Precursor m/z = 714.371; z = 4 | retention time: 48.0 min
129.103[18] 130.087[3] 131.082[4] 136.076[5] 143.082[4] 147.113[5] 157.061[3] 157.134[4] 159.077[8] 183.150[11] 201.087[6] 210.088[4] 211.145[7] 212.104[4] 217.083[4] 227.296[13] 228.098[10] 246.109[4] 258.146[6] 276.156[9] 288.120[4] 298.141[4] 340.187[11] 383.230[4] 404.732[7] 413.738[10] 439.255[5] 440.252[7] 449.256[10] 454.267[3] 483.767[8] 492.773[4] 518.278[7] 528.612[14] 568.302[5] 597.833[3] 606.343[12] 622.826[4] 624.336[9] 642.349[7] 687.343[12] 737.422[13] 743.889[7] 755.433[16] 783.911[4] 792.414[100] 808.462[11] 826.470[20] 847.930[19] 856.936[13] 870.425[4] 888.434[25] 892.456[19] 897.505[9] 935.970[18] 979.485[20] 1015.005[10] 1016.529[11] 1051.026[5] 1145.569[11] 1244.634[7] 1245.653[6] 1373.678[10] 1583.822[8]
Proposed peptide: ESVKPTIAASSAEPIEVEKPKEEEEK - firm
Mods: none
Share of listed intensity explained: 89%
Protein match: Protein BOBBER 1 (BOB1, Q9LV09)
Measured neutral mass: 2853.455 Da
Fragment assignments:
129.103[18](y1-H2O) 130.087[3](y1-NH3) 131.082[4](internal-AS-CO) 136.076[5](?) 143.082[4](internal-AA) 147.113[5](y1) 157.061[3](?) 157.134[4](?) 159.077[8](internal-AS) 183.150[11](internal-PI-CO) 201.087[6](internal-AE) 210.088[4](?) 211.145[7](internal-PI) 212.104[4](?) 217.083[4](b2) 227.296[13](?) 228.098[10](internal-ASS-H2O) 246.109[4](internal-ASS) 258.146[6](y2-H2O) 276.156[9](y2) 288.120[4](internal-SAE) 298.141[4](b3-H2O) 340.187[11](internal-EPI) 383.230[4](internal-PTIA) 404.732[7](b8-H2O^2) 413.738[10](b8^2) 439.255[5](internal-PIEV) 440.252[7](b9-H2O^2) 449.256[10](b9^2) 454.267[3](internal-VEKP) 483.767[8](b10-H2O^2) 492.773[4](b10^2) 518.278[7](?) 528.612[14](y13^3) 568.302[5](internal-PIEVE) 597.833[3](?) 606.343[12](?) 622.826[4](y10^2) 624.336[9](b6-H2O) 642.349[7](b6) 687.343[12](y11^2) 737.422[13](b7-H2O) 743.889[7](y12^2) 755.433[16](b7) 783.911[4](?) 792.414[100](y13^2) 808.462[11](b8-H2O) 826.470[20](b8) 847.930[19](y14-H2O^2) 856.936[13](y14^2) 870.425[4](y7-H2O) 888.434[25](y7) 892.456[19](y15^2) 897.505[9](b9) 935.970[18](y16^2) 979.485[20](y17^2) 1015.005[10](y18^2) 1016.529[11](y8) 1051.026[5](?) 1145.569[11](y9) 1244.634[7](y10) 1245.653[6](?) 1373.678[10](y11) 1583.822[8](y13)

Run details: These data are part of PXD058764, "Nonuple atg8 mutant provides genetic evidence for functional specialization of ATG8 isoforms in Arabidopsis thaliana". Taxon: Arabidopsis thaliana. Recorded for this sample: strain: Col-0; material: seedlings, 7-day-old; extract: streptavidin pull-down of biotinylated proteins, on-bead trypsin digest. The proteins were cleaved with trypsin. Spectra were acquired by HCD fragmentation; the instrument was Orbitrap Exploris 480.